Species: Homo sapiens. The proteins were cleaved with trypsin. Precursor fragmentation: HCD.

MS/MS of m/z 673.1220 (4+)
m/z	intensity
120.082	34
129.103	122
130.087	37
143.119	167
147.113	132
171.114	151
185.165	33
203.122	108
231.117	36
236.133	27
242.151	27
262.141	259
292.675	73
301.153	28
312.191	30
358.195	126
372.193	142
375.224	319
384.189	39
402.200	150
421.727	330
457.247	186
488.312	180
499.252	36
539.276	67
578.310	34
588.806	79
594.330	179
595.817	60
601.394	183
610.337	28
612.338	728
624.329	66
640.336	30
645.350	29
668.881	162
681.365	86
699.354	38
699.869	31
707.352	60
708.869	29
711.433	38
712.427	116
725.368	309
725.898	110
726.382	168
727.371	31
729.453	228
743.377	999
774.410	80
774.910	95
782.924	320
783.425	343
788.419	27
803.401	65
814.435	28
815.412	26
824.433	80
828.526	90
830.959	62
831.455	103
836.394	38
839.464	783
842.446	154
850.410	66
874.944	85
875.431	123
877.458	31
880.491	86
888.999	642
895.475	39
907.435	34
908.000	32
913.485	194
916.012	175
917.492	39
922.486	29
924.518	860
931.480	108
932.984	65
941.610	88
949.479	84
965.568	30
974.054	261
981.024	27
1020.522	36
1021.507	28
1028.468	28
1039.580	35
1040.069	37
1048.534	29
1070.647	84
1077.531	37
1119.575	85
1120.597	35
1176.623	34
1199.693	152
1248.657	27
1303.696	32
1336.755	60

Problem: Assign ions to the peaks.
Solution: 129.103: y(1)-18 | 130.087: y(1)-17 | 143.119: VA-28 internal | 147.113: y(1) | 171.114: VA internal | 203.122: MV-28 internal | 231.117: MV internal | 242.151: QL internal | 262.141: y(2) | 301.153: b(3) | 312.191: TPL internal | 358.195: y(3)-17 | 372.193: b(7)^2+ | 375.224: y(3) | 384.189: b(4)-18 | 402.200: b(4) | 421.727: b(8)^2+ | 457.247: b(9)^2+ | 488.312: y(4) | 499.252: b(5) | 594.330: b(6)-18 | 601.394: y(5) | 612.338: b(6) | 668.881: y(11)^2+ | 712.427: y(6)-17 | 725.368: b(7)-18 | 725.898: y(12)^2+ | 729.453: y(6) | 743.377: b(7) | 774.410: y(13)-17^2+ | 774.910: y(13)-17^2+ isotope | 782.924: y(13)^2+ | 783.425: y(13)^2+ isotope | 824.433: b(8)-18 | 828.526: y(7) | 830.959: y(14)-17^2+ | 831.455: y(14)-17^2+ isotope | 839.464: y(14)^2+ | 842.446: b(8) | 874.944: b(16)^2+ | 880.491: y(15)-17^2+ | 888.999: y(15)^2+ | 895.475: b(9)-18 | 913.485: b(9) | 916.012: y(16)-17^2+ | 924.518: y(16)^2+ | 931.480: b(17)^2+ | 941.610: y(8) | 974.054: y(17)^2+ | 981.024: b(18)^2+ | 1039.580: y(18)^2+ | 1070.647: y(9) | 1199.693: y(10) | 1336.755: y(11)

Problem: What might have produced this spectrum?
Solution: {"N(deam)GKTPLMVAVLNNHEELVQLLLDK": 0.99}